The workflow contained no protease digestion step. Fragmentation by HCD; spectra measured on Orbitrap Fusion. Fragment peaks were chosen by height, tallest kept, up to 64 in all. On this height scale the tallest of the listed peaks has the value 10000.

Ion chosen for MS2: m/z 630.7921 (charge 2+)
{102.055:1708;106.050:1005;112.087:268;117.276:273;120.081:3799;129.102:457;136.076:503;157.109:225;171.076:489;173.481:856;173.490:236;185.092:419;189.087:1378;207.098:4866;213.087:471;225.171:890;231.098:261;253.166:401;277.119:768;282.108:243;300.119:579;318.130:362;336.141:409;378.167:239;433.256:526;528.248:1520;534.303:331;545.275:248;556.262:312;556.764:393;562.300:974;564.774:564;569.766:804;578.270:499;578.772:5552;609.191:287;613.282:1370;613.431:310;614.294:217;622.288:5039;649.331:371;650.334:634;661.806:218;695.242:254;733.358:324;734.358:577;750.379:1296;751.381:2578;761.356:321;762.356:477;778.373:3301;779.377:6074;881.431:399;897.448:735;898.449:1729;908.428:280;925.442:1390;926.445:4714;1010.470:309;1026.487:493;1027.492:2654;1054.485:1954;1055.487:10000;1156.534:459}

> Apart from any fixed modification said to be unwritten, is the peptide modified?
Nope.

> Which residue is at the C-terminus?
Residue: serine (S).

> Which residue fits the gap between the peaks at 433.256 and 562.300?
Delta = 129.044; match: glutamate (E) (residue mass 129.043).

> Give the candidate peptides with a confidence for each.
- RLYESEFETS, confident

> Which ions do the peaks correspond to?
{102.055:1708 Imm-E;106.050:1005 y1;112.087:268 Imm-R-NH3;117.276:273 ?;120.081:3799 Imm-F;129.102:457 ?;136.076:503 Imm-Y;157.109:225 ?;171.076:489 ?;173.481:856 ?;173.490:236 ?;185.092:419 ?;189.087:1378 y2-H2O;207.098:4866 y2;213.087:471 ?;225.171:890 ?;231.098:261 ?;253.166:401 b2-NH3;277.119:768 ?;282.108:243 ?;300.119:579 ?;318.130:362 y3-H2O;336.141:409 y3;378.167:239 internal FET;433.256:526 b3;528.248:1520 ?;534.303:331 a4;545.275:248 b4-NH3;556.262:312 ?;556.764:393 ?;562.300:974 b4;564.774:564 ?;569.766:804 ?;578.270:499 b9 2+;578.772:5552 ?;609.191:287 ?;613.282:1370 ?;613.431:310 ?;614.294:217 ?;622.288:5039 ?;649.331:371 b5;650.334:634 ?;661.806:218 ?;695.242:254 ?;733.358:324 ?;734.358:577 ?;750.379:1296 a6;751.381:2578 ?;761.356:321 ?;762.356:477 ?;778.373:3301 b6;779.377:6074 ?;881.431:399 ?;897.448:735 a7;898.449:1729 ?;908.428:280 ?;925.442:1390 b7;926.445:4714 ?;1010.470:309 ?;1026.487:493 a8;1027.492:2654 ?;1054.485:1954 b8;1055.487:10000 ?;1156.534:459 ?}

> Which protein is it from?
DmX-like protein 2 (DMXL2, Q8TDJ6), residues 1756 to 1765.

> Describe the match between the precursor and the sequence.
theoretical_mz=630.7908; error=+2.1 ppm.